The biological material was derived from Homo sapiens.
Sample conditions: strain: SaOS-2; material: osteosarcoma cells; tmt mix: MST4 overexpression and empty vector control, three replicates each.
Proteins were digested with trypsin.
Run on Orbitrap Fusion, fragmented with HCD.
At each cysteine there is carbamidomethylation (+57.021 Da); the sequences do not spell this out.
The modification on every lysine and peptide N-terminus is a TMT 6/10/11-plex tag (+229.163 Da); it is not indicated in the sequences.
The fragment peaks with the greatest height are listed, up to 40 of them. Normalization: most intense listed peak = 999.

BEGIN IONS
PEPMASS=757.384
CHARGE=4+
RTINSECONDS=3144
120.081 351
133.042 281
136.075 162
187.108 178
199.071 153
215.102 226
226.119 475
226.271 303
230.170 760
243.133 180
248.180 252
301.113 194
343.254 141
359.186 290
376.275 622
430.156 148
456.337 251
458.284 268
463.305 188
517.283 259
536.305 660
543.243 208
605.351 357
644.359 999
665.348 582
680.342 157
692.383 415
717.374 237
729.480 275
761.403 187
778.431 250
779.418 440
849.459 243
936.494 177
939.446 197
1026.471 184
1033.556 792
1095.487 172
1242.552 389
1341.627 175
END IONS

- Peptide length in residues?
  23 residues in total.

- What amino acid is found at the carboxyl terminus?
  Lysine (K).

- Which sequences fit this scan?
  EVFSSCSSEVVLNTPQPSALECK, firm

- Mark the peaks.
  y1	376.275
y2	536.305
y3	665.348
y4	778.431
y5	849.459
y6	936.494
y7	1033.556
y7²⁺	517.283
b2	458.284
b3	605.351
b4	692.383
b5	779.418
b6	939.446
b7	1026.471
b9	1242.552
b10	1341.627
b5-H2O	761.403
b8-H2O	1095.487
int PQ	226.119
int LE	243.133
imm F	120.081
imm C(cam)	133.042
intact tag	230.170

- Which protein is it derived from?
  Isoform 2 of Neuroblast differentiation-associated protein AHNAK (AHNAK, Q09666-2), residues 103 to 125.

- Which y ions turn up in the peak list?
  y1, y2, y3, y4, y5, y6 and y7.

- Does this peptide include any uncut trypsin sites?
  No.

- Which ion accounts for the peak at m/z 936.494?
  The identity of the m/z 936.494 peak is y6: the last 6 residues (SALECK), charge 1+.